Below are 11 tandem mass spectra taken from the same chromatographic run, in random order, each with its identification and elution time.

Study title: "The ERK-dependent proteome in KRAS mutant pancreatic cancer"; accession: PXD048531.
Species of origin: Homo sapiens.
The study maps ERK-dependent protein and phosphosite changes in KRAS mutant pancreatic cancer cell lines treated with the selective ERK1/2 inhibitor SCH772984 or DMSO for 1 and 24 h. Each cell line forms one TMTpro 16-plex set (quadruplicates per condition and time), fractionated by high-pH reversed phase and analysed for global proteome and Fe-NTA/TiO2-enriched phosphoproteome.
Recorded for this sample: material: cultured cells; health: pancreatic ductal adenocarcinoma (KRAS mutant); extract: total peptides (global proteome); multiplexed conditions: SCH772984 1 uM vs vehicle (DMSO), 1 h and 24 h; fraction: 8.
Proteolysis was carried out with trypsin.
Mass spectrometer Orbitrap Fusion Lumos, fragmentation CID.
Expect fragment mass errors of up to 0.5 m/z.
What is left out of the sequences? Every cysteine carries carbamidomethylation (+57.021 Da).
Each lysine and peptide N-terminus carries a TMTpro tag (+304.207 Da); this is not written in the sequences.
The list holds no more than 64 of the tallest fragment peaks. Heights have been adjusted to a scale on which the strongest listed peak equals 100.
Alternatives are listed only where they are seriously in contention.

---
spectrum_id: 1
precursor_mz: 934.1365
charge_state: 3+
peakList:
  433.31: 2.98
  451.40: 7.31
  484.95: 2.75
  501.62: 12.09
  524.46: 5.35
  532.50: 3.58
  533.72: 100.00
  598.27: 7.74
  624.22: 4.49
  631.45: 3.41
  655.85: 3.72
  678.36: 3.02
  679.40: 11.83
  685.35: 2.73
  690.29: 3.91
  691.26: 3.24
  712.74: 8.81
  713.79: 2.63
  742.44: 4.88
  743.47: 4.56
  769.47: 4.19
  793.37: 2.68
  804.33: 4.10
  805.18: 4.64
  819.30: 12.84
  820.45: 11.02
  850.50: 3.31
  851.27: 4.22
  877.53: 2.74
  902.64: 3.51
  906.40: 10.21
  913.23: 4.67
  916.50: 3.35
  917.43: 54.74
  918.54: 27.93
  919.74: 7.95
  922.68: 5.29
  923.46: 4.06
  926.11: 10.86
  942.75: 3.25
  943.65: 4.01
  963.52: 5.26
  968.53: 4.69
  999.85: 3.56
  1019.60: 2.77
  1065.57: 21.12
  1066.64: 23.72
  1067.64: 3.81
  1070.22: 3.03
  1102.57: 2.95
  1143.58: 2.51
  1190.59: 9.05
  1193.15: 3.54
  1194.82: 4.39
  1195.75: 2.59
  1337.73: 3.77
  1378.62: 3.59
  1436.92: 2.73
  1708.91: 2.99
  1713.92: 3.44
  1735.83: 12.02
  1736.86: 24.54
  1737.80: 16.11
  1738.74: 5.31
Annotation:
y1-H2O	433.31
y1	451.40
y6++	484.95
y7++	533.72
y3	685.35
y10++	712.74
y4	742.44
y12++	850.50
b5 or b13++	917.43
y6	968.53
y7	1065.57
b12	1735.83
Assignment: NQQEIPSYLNDEPPEGSM[+15.9949]K, confident
RT: 68.4 min

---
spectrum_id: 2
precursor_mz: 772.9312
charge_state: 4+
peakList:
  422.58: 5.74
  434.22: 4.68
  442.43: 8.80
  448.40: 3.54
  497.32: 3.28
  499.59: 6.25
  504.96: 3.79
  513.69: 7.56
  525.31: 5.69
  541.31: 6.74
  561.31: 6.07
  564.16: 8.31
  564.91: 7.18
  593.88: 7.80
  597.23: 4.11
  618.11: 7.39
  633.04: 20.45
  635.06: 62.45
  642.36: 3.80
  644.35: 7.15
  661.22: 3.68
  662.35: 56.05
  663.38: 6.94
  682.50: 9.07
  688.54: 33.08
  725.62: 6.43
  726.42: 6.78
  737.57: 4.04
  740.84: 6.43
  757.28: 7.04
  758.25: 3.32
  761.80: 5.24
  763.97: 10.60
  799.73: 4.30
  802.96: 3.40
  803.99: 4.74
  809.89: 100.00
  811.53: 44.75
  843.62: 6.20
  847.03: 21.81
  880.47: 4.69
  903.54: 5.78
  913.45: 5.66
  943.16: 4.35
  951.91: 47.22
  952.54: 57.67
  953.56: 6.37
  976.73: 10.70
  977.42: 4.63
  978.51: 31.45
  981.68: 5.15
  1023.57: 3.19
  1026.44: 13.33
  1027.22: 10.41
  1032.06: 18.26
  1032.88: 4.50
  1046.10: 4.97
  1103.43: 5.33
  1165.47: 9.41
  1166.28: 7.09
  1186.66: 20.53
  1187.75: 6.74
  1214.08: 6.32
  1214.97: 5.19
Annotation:
y2++	442.43
b2	561.31
y4++	564.16
y5++	633.04
y12+++	635.06
b3-H2O	644.35
b3	662.35
b3 13C	663.38
y6++ or y13-H2O+++	682.50
y13+++	688.54
y17+++	809.89
y10++	847.03
y11++	903.54
b6	913.45
y12++	952.54
b7	1026.44
y13++	1032.06
b17++	1046.10
y16++	1165.47
b8	1186.66
b8 13C	1187.75
Assignment: QQTPPGLCPLAGNSVHEDKK, confident
RT: 55.3 min

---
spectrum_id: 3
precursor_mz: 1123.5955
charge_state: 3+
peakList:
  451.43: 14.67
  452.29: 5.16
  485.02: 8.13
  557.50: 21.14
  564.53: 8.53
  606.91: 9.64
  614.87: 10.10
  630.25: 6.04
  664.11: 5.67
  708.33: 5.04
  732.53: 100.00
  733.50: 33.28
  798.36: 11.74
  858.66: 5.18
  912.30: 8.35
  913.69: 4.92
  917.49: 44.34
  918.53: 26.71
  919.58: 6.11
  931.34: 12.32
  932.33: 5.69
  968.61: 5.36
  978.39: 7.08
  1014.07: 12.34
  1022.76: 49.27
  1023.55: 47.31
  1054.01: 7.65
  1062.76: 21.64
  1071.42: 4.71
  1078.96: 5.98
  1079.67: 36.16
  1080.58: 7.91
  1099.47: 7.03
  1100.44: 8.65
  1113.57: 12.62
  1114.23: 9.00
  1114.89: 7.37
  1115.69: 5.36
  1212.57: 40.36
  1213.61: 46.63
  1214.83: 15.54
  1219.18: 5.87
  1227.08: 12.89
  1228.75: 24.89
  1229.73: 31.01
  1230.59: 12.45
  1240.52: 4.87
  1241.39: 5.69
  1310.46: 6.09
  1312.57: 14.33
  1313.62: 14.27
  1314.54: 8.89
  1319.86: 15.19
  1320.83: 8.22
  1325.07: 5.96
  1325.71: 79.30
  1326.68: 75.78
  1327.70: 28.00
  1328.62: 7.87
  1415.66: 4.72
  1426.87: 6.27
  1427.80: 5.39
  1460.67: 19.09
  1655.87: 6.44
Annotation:
y1	451.43
y1 13C	452.29
b6++	485.02
y8++	557.50
y2	564.53
b8++	606.91
y9++	614.87
y4	732.53
y4 13C	733.50
b14++	913.69
y6	917.49
y6 13C	918.53
b6	968.61
y17++	1022.76
y18++	1078.96
b7	1099.47
y8	1113.57
b8	1212.57
b20++	1227.08
y9	1228.75
y21++	1229.73
b9	1325.71
b9 13C	1326.68
Assignment: TEFTQGMILPTMNGESVDPVGQPALK, confident
RT: 106.7 min

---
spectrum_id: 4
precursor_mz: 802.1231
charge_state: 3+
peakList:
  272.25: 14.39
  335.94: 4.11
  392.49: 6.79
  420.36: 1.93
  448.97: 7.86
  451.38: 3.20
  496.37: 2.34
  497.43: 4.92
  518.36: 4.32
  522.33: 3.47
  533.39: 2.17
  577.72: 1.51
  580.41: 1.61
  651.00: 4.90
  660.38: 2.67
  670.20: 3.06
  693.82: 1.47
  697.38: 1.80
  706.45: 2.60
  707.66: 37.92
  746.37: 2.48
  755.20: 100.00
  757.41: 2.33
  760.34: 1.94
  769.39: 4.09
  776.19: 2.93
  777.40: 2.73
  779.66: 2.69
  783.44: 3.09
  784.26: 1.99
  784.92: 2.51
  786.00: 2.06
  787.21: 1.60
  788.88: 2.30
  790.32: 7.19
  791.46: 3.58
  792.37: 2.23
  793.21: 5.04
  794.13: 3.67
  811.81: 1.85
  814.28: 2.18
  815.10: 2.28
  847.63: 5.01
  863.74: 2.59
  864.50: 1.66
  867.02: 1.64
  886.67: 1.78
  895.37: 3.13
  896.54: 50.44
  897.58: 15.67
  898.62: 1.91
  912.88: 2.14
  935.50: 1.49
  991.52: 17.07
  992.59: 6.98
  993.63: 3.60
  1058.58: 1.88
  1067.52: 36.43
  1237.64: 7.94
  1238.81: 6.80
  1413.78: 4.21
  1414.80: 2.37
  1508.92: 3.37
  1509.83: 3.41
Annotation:
y2	272.25
b3++	335.94
b5++	448.97
y9++	496.37
b6++	497.43
b2	533.39
b9++	651.00
b3	670.20
y13++	706.45
b10++	707.66
y14++	755.20
b4	783.44
b4 13C	784.26
y7	793.21
b5	896.54
b5 13C	897.58
y9	991.52
y9 13C	992.59
b17++	1067.52
b10	1413.78
b10 13C	1414.80
y14	1508.92
y14 13C	1509.83
Assignment: DLHILPPPLIPTPPPDDPR, confident
RT: 102.9 min

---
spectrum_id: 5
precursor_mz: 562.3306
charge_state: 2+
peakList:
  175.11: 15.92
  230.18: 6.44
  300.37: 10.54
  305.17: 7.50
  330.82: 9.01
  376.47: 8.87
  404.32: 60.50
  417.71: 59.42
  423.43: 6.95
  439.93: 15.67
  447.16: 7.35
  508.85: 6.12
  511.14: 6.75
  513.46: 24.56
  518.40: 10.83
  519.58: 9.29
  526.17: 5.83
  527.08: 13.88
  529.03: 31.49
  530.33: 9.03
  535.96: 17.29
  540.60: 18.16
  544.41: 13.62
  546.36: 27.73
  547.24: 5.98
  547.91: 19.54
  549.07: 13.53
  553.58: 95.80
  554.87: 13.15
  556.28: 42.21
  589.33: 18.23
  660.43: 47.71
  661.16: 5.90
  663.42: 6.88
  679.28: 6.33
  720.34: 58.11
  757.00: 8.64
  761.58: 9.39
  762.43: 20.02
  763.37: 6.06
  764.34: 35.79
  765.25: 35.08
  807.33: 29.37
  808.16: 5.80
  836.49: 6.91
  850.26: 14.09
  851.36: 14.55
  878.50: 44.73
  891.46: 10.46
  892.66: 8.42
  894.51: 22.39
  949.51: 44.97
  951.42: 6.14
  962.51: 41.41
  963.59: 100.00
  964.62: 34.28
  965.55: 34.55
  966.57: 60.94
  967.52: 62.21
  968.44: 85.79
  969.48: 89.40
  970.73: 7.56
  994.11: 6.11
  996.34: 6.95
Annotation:
y1	175.11
b1	404.32
y4-NH3	447.16
b2	518.40
parent-H2O++	553.58
b3	589.33
b4	660.43
y7	720.34
b5	807.33
b5 13C	808.16
b6	878.50
b7	949.51
Assignment: VNAAFAAR, confident
RT: 39.1 min

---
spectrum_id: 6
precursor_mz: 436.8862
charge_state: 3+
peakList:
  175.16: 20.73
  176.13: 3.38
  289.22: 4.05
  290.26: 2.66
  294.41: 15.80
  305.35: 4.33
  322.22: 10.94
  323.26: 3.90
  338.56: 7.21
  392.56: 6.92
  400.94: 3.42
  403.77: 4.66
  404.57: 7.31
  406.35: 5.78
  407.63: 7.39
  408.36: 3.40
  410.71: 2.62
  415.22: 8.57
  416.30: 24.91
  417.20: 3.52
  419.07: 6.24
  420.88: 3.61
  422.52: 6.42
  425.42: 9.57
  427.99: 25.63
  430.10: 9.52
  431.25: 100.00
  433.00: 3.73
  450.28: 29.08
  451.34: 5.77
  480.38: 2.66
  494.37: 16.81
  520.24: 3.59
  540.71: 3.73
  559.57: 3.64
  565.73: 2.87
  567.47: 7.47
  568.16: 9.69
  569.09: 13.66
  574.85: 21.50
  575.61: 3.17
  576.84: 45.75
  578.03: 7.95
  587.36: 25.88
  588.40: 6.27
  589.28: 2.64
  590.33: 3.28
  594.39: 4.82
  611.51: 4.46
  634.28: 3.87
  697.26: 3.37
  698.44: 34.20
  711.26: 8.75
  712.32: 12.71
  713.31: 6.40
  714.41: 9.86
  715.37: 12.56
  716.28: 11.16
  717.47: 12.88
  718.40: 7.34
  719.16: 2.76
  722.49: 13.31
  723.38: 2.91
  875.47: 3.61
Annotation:
y1	175.16
y4++	294.41
y2	322.22
a1	406.35
parent-H2O+++	431.25
y3	450.28
y3 13C	451.34
b5++	494.37
b6++	568.16
y4	587.36
y4 13C	588.40
b2	594.39
y5	715.37
b3	722.49
b3 13C	723.38
y6	875.47
Assignment: ECQHQFR, confident
RT: 10.3 min

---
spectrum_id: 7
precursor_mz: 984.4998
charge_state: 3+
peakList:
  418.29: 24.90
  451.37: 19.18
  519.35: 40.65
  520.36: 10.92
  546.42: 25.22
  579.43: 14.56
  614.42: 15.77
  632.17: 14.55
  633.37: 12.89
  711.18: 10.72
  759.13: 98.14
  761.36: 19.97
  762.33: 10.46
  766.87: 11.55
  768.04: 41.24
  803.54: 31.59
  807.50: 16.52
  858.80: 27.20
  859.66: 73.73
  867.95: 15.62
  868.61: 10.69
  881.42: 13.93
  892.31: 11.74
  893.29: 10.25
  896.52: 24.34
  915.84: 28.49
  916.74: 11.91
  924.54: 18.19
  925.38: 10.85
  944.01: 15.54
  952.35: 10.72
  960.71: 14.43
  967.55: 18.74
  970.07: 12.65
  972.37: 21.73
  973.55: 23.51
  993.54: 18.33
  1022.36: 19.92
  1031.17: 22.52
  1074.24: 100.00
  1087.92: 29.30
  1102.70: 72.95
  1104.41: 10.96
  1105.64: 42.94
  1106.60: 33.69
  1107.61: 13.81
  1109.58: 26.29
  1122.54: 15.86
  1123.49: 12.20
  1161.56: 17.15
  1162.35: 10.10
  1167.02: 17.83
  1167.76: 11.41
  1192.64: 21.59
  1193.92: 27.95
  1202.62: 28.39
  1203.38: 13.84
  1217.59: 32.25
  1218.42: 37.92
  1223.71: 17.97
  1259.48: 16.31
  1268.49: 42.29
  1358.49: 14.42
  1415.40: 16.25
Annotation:
y3	418.29
y4	519.35
y4 13C	520.36
b2	546.42
y5-H2O	614.42
y12++	711.18
y6	761.36
y6 13C	762.33
b14++	915.84
y8	993.54
b7	1105.64
b7 13C	1106.60
y19++	1109.58
y9	1122.54
y9 13C	1123.49
b8	1192.64
b19++ or y10-H2O	1217.59
Assignment: QISTEEISPLENAIETMELTNER, confident
RT: 108.2 min

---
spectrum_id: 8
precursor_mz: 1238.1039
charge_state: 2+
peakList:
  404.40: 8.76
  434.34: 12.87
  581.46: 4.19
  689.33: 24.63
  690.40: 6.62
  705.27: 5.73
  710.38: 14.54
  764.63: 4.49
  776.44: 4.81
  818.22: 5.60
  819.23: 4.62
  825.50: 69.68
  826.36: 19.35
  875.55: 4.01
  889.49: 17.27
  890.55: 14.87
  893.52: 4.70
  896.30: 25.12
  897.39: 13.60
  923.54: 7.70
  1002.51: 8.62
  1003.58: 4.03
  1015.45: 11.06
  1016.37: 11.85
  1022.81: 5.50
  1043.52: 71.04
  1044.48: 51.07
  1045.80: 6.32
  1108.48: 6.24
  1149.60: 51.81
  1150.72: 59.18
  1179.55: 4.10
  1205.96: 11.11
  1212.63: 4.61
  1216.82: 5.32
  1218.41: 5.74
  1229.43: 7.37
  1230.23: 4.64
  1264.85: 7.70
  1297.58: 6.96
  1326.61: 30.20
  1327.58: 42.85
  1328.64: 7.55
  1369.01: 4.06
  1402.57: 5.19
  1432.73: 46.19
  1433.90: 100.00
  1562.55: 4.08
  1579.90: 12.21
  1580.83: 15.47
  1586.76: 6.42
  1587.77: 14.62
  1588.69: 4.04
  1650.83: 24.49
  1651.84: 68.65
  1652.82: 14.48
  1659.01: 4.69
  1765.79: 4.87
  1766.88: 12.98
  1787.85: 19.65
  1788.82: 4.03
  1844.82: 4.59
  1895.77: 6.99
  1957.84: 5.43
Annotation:
y3	404.40
b1	434.34
b2	581.46
y6	689.33
y6 13C	690.40
b3	710.38
b4	825.50
b4 13C	826.36
y8	889.49
b5	896.30
b5 13C	897.39
y9	1002.51
y9 13C	1003.58
a6	1015.45
b6	1043.52
b6 13C	1044.48
y10	1149.60
b9	1326.61
y13	1432.73
y14	1579.90
b11	1586.76
y15	1650.83
y16	1765.79
Assignment: EFEDAFPADFIAEGIDQTR, confident
RT: 108.2 min

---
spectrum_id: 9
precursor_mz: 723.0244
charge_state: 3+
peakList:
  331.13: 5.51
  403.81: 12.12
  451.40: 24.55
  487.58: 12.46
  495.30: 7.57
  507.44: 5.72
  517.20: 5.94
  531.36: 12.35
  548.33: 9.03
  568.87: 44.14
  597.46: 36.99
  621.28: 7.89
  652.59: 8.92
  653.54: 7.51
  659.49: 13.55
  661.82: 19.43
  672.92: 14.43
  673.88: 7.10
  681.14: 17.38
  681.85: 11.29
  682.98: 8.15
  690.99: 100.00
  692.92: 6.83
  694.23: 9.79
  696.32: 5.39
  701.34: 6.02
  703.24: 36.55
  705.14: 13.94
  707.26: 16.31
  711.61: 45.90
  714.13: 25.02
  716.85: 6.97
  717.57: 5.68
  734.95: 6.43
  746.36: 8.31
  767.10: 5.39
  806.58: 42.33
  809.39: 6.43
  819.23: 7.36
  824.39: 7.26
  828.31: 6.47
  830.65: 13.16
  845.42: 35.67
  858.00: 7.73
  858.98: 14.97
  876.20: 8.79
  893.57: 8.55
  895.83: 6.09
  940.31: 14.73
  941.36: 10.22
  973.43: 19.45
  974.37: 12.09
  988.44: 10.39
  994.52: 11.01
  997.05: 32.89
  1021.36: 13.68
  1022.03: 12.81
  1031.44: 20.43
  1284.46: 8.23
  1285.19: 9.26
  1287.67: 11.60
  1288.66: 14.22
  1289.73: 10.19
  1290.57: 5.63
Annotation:
y8++	487.58
y4	531.36
b8++	568.87
b9++	597.46
y5	659.49
b10++	661.82
b4	707.26
b5	806.58
b13++	819.23
y7-NH3	828.31
y7	845.42
b14++	876.20
b6	893.57
b15++	940.31
b16++	997.05
y9	1031.44
Assignment: AMSLVSNEGEGEQNEIR, confident
RT: 60.3 min

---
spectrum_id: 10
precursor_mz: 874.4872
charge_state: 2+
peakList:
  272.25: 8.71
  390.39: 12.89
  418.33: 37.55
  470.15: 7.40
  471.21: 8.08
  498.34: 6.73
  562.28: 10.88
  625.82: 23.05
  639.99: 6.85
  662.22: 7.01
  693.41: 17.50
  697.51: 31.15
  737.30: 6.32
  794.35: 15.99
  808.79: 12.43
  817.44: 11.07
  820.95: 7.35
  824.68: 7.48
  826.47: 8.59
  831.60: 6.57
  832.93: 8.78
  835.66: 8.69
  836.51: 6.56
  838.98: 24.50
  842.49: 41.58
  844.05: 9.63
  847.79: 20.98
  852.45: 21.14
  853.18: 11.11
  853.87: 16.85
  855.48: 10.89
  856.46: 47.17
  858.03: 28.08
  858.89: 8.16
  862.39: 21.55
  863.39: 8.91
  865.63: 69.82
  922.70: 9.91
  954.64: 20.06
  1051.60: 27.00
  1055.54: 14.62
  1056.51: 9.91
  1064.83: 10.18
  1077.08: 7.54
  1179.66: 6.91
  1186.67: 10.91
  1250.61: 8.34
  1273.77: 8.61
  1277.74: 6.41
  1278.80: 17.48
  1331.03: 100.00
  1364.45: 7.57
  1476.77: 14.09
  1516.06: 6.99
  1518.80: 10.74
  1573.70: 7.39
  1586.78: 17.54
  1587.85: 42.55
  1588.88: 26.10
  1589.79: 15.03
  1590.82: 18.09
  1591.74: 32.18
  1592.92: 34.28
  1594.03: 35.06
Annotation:
y2	272.25
a1	390.39
b1	418.33
y4	498.34
b3	562.28
b4	693.41
y6	697.51
b5	794.35
y7	826.47
parent-H2O++	865.63
y9	954.64
b8	1051.60
y10	1055.54
y10 13C	1056.51
b9	1179.66
y11	1186.67
b10	1250.61
y12	1273.77
b12	1476.77
Assignment: IGSMTGAEQALLPR, confident
RT: 85.5 min

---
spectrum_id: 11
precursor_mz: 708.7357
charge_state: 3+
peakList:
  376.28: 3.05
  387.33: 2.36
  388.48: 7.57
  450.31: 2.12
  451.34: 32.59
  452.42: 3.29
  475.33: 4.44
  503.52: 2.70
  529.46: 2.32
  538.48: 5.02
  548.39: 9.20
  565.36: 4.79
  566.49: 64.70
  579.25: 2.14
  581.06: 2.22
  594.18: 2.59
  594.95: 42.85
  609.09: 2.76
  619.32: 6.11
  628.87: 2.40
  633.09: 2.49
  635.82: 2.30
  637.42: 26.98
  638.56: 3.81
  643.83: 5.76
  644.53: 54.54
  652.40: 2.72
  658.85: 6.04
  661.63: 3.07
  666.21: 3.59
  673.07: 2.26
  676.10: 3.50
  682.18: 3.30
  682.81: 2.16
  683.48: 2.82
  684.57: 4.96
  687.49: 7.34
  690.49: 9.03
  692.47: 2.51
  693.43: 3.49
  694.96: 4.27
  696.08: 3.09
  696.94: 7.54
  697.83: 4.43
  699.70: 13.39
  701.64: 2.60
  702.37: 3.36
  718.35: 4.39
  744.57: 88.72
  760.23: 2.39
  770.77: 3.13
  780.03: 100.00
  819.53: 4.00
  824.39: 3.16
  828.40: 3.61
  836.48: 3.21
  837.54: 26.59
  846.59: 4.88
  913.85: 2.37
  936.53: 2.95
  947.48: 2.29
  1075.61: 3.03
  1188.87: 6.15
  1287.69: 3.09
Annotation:
b1	376.28
y1	451.34
y1 13C	452.42
b2	475.33
y2-H2O	548.39
y2	566.49
b9++	594.95
y3	637.42
y3 13C	638.56
b10++	644.53
y4-H2O or a4	690.49
b11-H2O++	699.70
b4	718.35
b12++	744.57
b13++	780.03
y5-H2O	819.53
y5	837.54
b6	846.59
y6	936.53
b7	947.48
b8	1075.61
b9	1188.87
b10	1287.69
Assignment: AVGWGATQLVEAADK, confident
RT: 96.8 min